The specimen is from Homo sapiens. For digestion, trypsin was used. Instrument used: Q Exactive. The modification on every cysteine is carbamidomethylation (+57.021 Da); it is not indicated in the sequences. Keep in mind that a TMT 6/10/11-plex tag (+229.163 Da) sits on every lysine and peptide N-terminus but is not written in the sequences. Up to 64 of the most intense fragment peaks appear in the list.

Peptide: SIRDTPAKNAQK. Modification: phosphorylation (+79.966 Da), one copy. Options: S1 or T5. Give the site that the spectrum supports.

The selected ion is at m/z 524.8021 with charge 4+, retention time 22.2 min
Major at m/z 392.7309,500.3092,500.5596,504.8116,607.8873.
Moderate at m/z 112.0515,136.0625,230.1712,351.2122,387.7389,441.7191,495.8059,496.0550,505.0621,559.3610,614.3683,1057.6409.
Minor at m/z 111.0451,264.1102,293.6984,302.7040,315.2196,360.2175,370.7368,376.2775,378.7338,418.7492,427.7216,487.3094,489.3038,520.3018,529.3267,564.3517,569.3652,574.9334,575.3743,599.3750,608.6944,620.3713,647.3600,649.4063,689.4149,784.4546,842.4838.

Take b3(2+) at 293.6984 and b4(2+) at 351.2122: this evidence fits T5 and not S1. The modified site is T5, giving SIRDT[Phospho]PAKNAQK.

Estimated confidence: 99%
Matched peaks:
- y1, 376.2775
- y3, 575.3743
- y4, 689.4149
- y6(2+), 559.3610
- y7(2+), 607.8873
- b3(2+), 293.6984
- b4(2+), 351.2122
- b5(2+), 441.7191
- y2-17, 487.3094
- y7-17(2+), 599.3750
- y8-98(2+), 649.4063
- b3-17, 569.3652
- b5-98, 784.4546
- b5-98(2+), 392.7309
- precursor-98(4+), 500.3092
- precursor-18(4+), 520.3018
- intact tag, 230.1712
- precursor-98(4+)+i, 500.5596